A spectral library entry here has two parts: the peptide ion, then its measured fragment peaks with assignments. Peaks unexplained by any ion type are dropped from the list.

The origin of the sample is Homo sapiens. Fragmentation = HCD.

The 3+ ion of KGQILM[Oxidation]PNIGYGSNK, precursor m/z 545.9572
{104.053, 8} immonium M;
{129.102, 43} y1-H2O;
{136.076, 32} immonium Y;
{147.113, 12} y1;
{184.108, 12} internal PN-CO;
{212.103, 40} internal PN;
{261.155, 13} y2;
{270.678, 18} b5++;
{344.196, 10} b6++;
{348.187, 8} y3;
{405.208, 34} y4;
{427.265, 46} b4;
{512.354, 12} a5;
{540.349, 79} b5;
{568.272, 23} y5;
{623.386, 45} b6-CH4SO;
{625.293, 100} y6;
{687.384, 60} b6;
{738.375, 22} y7;
{852.417, 11} y8;
{898.479, 22} b8;
{932.446, 21} y9-NH3;
{949.472, 32} y9
Posterior probability: 99%